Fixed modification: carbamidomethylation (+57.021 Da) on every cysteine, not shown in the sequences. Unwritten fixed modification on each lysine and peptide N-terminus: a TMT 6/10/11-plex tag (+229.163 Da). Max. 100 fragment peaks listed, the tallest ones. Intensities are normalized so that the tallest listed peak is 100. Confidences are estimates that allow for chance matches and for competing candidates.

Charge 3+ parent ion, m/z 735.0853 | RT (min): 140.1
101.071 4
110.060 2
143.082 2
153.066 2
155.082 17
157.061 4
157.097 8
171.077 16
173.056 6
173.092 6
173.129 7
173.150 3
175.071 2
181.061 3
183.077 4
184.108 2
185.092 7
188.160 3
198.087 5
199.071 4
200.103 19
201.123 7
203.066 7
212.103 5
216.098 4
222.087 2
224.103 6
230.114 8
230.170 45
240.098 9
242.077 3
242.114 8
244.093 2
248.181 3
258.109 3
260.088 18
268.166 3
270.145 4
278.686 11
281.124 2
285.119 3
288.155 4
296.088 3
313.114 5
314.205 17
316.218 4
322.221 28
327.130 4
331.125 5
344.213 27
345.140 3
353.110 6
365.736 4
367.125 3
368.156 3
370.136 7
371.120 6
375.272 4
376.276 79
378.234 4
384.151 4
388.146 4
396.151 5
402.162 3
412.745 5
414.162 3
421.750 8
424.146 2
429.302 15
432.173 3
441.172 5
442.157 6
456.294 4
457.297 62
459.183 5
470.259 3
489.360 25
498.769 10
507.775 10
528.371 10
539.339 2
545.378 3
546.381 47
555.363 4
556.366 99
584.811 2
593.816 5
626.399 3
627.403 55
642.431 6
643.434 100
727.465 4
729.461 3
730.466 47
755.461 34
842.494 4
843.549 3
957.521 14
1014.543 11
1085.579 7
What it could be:
* NLVAQSDGATSSISPGLK - confident, 99%
Calculated mass: 2202.2262 Da; Precursor mass error: +3.6 ppm; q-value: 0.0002; Species: Emiliania huxleyi; Neutral mass: 2202.234 Da; Order taken from the database: T10-S12
Ion assignments: 101.071 imm Q, 155.082 int PG, 157.061 int SS-H2O, 157.097 int SP-CO, 173.056 int DG, 173.092 int AT, 173.129 int SI-CO, 175.071 int SS, 185.092 int SP, 198.087 int QS-H2O, 200.103 int AQ, 201.123 int SI, 203.066 int SD, 212.103 int GAT-H2O, 216.098 int QS, 224.103 int SPG-H2O, 230.114 int GAT, 230.170 whole tag, 242.077 int SDG-H2O, 242.114 int SPG, 244.093 int DGA, 260.088 int SDG, 268.166 int PGL, 270.145 int SSI-H2O, 288.155 int SSI, 313.114 int QSD-H2O, 316.218 a1, 322.221 y4^2, 331.125 int QSD, 344.213 b1, 345.140 int DGAT, 365.736 y5^2, 376.276 y1, 388.146 int QSDG, 402.162 int AQSD, 429.302 a2, 457.297 b2, 489.360 y2, 528.371 a3, 539.339 b3-NH3, 546.381 y3, 556.366 b3, 627.403 b4, 643.434 y4, 727.465 a5, 730.466 y5, 755.461 b5, 842.494 b6, 843.549 y6, 957.521 b7, 1014.543 b8, 1085.579 b9

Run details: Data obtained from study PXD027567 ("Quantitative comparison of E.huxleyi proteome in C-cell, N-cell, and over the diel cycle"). Sampled organism(s): Emiliania huxleyi. Proteolytic enzyme: trypsin. The instrument in this experiment was Q Exactive HF; ions were fragmented by HCD.